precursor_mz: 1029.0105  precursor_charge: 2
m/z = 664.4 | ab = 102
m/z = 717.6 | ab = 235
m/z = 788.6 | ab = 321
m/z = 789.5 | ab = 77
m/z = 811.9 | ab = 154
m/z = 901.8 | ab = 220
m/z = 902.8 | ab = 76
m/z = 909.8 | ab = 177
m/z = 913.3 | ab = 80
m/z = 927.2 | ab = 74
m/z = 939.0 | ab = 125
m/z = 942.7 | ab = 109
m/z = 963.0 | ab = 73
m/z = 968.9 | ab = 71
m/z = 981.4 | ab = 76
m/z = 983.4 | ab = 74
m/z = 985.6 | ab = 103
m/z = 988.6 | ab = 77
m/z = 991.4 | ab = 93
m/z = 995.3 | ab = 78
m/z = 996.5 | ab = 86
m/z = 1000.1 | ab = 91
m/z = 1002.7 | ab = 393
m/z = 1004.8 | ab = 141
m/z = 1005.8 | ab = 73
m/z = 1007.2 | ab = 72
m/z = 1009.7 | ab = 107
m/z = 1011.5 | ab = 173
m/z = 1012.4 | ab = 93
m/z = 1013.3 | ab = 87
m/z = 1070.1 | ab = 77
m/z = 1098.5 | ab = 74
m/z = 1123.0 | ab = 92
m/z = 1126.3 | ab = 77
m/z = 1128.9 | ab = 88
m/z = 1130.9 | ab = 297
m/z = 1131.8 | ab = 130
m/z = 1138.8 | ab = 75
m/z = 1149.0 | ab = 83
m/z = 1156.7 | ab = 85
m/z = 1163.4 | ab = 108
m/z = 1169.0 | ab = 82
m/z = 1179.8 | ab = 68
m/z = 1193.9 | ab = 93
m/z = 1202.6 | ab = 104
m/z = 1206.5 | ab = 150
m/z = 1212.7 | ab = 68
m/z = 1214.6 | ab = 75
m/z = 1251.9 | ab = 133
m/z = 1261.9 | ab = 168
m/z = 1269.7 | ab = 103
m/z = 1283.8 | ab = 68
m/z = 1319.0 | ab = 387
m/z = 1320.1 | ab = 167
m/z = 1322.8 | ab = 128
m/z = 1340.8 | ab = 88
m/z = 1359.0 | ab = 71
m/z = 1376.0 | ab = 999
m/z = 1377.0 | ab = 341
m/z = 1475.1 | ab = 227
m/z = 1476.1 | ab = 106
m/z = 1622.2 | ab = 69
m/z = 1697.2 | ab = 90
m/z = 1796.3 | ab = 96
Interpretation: GGSFSFVGGMQTLANELVSR
ID confidence: near certain
Modified residues: none
Monoisotopic mass: 2056.0048 Da
Error: +0.8 ppm
Intensity explained: 56%
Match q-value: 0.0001
Stretches of unproven order: G1-S5, N15-R20
Ions assigned: 717.6: y6 | 788.6: y7 | 789.5: y7 iso1 | 811.9: y15++ | 901.8: y8 | 902.8: y8 iso1 | 1002.7: y9 | 1130.9: y10 | 1131.8: y10 iso1 | 1138.8: b12-H2O | 1156.7: b12 | 1251.9: b13-H2O | 1261.9: y11 | 1269.7: b13 | 1319.0: y12 | 1320.1: y12 iso1 | 1340.8: b14 | 1359.0: y13-NH3 | 1376.0: y13 | 1377.0: y13 iso1 | 1475.1: y14 | 1476.1: y14 iso1 | 1622.2: y15

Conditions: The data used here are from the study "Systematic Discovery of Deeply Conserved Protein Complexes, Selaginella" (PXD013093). Sample organism: Selaginella moellendorffii. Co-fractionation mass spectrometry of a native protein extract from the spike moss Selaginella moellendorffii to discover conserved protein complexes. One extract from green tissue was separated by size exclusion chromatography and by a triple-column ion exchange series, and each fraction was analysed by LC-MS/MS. Sample details: run type: fraction series; material: green tissue; extract: native protein extract, size exclusion chromatography; fraction: SEC fraction 26. Protease used: trypsin. The data come from Orbitrap Fusion Lumos. Low-resolution MS/MS; allow 0.5 m/z on fragment masses.